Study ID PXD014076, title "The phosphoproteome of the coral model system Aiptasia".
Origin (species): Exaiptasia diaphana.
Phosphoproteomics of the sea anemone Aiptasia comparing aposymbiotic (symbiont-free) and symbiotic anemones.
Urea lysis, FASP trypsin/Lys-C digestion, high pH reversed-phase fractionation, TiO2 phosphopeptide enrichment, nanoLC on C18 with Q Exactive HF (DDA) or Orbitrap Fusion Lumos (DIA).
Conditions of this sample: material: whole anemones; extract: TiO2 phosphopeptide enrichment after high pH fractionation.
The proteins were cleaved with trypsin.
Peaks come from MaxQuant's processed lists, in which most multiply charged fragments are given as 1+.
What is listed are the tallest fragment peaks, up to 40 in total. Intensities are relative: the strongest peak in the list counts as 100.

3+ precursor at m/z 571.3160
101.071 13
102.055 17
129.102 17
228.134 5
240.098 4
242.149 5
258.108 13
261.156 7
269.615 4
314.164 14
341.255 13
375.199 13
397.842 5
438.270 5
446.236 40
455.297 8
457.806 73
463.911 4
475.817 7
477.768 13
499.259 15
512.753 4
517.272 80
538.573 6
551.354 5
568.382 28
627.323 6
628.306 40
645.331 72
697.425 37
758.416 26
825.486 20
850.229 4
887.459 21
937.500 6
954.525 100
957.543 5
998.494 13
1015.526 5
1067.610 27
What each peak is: imm(Q) 101.07, imm(E) 102.06, y1-H2O 129.10, IN internal 228.13, EQ-H2O internal 240.10, LQ internal 242.15, EQ internal 258.11, y2 261.16, b3 341.26, y3 375.20, b4-NH3 438.27, y4 446.24, b4 455.30, b8^2+ 477.77, y9-H2O^2+ 499.26, y5 517.27, b5-NH3 551.35, b5 568.38, y6-NH3 628.31, y6 645.33, b6 697.43, y7 758.42, b7 825.49, y8 887.46, b8-NH3 937.50, b8 954.53, y9-NH3 998.49, y9 1015.53, b9 1067.61
Assignment: KVINLEQELQAANNK
Match probability: 99%
Alternative assignments: -
Formula: C73H126N22O25
Calculated mass: 1710.9264 Da
Error: -0.2 ppm
Explained intensity: 83%
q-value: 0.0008
Protein: Uncharacterized protein (A0A913WWD4)
Order not fixed by the main ion series: K1-I3, N14-K15